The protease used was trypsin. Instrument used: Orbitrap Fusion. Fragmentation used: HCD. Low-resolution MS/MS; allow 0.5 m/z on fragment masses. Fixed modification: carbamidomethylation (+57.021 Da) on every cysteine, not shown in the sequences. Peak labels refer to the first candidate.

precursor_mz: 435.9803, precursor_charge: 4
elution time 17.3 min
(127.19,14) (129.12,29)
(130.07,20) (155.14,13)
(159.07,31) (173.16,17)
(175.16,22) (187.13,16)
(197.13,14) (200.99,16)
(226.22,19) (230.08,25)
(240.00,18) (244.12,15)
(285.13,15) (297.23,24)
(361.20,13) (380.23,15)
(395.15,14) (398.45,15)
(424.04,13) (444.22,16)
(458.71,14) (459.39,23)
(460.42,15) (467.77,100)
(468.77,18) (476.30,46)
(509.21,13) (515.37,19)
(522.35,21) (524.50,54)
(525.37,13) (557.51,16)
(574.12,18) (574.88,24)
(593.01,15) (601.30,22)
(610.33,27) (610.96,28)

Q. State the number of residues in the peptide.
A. 17 amino acid residues.

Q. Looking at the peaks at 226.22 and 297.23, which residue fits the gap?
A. Subtraction gives 71.01, which matches the residue mass of alanine (A) (71.04).

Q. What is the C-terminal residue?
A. Arginine (R)

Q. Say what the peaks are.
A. 175.16 y1, 459.39 y3, 467.77 y8++, 524.50 y9++, 574.88 y10++, 610.33 y11++, 155.14 b2, 226.22 b3, 297.23 b4, 522.35 b6, 476.30 b11++, 127.19 a2

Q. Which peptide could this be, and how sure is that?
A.
1. GPAAPQATLSGESDKRR | 99%